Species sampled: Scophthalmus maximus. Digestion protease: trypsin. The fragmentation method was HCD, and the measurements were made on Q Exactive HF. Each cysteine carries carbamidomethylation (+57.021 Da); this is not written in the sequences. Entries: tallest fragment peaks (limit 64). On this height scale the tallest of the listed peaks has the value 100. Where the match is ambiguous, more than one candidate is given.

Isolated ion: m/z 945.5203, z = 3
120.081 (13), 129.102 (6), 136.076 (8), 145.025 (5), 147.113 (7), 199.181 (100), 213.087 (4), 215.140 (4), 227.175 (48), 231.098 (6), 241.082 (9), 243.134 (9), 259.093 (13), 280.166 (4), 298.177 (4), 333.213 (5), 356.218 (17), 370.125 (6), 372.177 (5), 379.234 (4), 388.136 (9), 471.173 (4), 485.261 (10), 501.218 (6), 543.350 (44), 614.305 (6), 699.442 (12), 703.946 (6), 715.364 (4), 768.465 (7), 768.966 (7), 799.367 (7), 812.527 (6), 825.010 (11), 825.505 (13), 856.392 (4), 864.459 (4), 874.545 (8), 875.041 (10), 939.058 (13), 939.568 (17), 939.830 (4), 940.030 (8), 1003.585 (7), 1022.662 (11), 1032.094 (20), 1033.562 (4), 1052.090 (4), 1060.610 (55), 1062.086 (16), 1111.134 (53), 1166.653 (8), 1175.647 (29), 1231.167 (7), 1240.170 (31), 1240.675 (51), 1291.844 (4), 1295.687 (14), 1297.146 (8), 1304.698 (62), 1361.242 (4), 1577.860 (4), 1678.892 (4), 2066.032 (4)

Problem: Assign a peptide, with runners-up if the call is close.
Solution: LIEEETGGEEVLEDRLPLLGVPLSVK (secure)

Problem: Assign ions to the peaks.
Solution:
147.113	y(1) +K
333.213	y(3) +SV
543.350	y(5) +PL
699.442	y(7) +GV
812.527	y(8) +L
1022.662	y(10) +PL
1291.844	y(12) +RL
703.946	y(13)²⁺ +D
768.465	y(14)²⁺ +E
825.010	y(15)²⁺ +L
874.545	y(16)²⁺ +V
939.058	y(17)²⁺ +E
1003.585	y(18)²⁺ +E
1032.094	y(19)²⁺ +G
1060.610	y(20)²⁺ +G
1111.134	y(21)²⁺ +T
1175.647	y(22)²⁺ +E
1240.170	y(23)²⁺ +E
1304.698	y(24)²⁺ +E
1361.242	y(25)²⁺ +I
227.175	b(2) +LI
356.218	b(3) +E
485.261	b(4) +E
614.305	b(5) +E
715.364	b(6) +T
129.102	y(1)-H2O
215.140	y(4)-NH3²⁺
1052.090	y(20)-NH3²⁺
1166.653	y(22)-H2O²⁺
1231.167	y(23)-H2O²⁺
1295.687	y(24)-H2O²⁺
199.181	a(2)
939.830	precursor-NH3³⁺
213.087	int(ET-H2O)
231.098	int(ET)
241.082	int(EE-H2O)
243.134	int(IE)
259.093	int(EE)
280.166	int(PLS-H2O)
298.177	int(PLS)
370.125	int(EEE-H2O)
372.177	int(IEE)
388.136	int(EEE)
501.218	int(IEEE)
768.966	y(14)²⁺ M+1
825.505	y(15)²⁺ M+1
875.041	y(16)²⁺ M+1
939.568	y(17)²⁺ M+1
1240.675	y(23)²⁺ M+1

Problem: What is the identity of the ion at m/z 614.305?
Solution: What appears at m/z 614.305 is b(5), namely the first 5 residues (LIEEE), charge 1+.

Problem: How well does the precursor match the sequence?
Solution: Calculated m/z: 945.5181; error: +2.3 ppm.